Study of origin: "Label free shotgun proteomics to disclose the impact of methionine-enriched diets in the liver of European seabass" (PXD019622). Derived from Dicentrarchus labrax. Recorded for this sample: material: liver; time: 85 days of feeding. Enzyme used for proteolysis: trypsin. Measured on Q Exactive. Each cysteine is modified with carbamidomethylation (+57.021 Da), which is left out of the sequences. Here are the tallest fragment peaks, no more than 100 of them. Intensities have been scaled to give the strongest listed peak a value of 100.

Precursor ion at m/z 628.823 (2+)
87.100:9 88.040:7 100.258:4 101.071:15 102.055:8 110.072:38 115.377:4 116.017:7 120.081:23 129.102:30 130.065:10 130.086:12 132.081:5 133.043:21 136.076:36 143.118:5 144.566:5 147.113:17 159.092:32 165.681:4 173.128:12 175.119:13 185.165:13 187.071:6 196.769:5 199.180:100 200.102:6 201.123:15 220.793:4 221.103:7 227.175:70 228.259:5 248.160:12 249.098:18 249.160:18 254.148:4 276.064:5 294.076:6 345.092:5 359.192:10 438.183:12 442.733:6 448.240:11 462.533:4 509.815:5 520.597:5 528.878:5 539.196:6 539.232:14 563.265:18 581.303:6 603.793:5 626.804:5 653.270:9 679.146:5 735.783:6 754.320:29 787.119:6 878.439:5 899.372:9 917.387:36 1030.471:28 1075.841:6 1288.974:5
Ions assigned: 147.113 [y1 +K], 438.183 [y3 +CM], 539.232 [y4 +T], 653.270 [y5 +N], 754.320 [y6 +T], 917.387 [y7 +Y], 1030.471 [y8 +L], 227.175 [b2 +IL], 129.102 [y1-H2O], 130.086 [y1-NH3], 899.372 [y7-H2O], 199.180 [a2], 133.043 [C(cam) immonium], 136.076 [Y immonium]
Best hit: ILLYTNTCMK - 0.99
PTMs: only the fixed ones
Elemental formula: C55H93N13O16S2
Calculated monoisotopic mass: 1255.6305 Da
Cleavages seen: 7 of 9
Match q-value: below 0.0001
Protein: Reticulon (rtn1a, A0A8C4EXB3)
Residues: 637-646
Stretches of unproven order: C8-M9